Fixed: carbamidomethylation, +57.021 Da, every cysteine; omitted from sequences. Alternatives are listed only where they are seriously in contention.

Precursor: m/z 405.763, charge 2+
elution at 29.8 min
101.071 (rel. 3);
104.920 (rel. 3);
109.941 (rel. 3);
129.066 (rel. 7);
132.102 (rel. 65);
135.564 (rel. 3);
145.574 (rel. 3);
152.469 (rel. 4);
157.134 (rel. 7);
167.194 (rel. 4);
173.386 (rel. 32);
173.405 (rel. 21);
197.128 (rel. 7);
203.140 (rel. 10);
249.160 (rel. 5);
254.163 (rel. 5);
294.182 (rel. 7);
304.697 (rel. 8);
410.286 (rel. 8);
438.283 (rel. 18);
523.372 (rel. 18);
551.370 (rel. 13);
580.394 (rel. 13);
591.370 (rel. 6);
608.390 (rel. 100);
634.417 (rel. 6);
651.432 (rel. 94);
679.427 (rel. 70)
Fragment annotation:
101.071: internal-GA-CO
129.066: internal-GA
132.102: y1
203.140: y2
254.163: b2
304.697: b6^2
410.286: a4
438.283: b4
523.372: a5
551.370: b5
580.394: a6
591.370: b6-NH3
608.390: b6
651.432: a7
679.427: b7
Top candidate: RPIALGAL, secure
Mods: none; Theoretical neutral mass: 809.5123 Da; Share of listed intensity explained: 81%; Protein match: Anaerobic glycerol-3-phosphate dehydrogenase subunit C (glpC1, A0A0D8FV79); Organism: Ferrimicrobium acidiphilum; Observed mass: 809.511 Da; Specificity: one end was not made by the enzyme

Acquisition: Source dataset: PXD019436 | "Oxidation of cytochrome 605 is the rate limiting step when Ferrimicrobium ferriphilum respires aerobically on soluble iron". The sample was sourced from Ferrimicrobium acidiphilum DSM 19497. Conditions of this sample: run type: fraction series; strain: DSM 19497; material: cells; fraction: basic reverse phase fraction 09. Proteins were subjected to digestion with trypsin. Acquisition details: instrument Orbitrap Fusion, fragmentation HCD.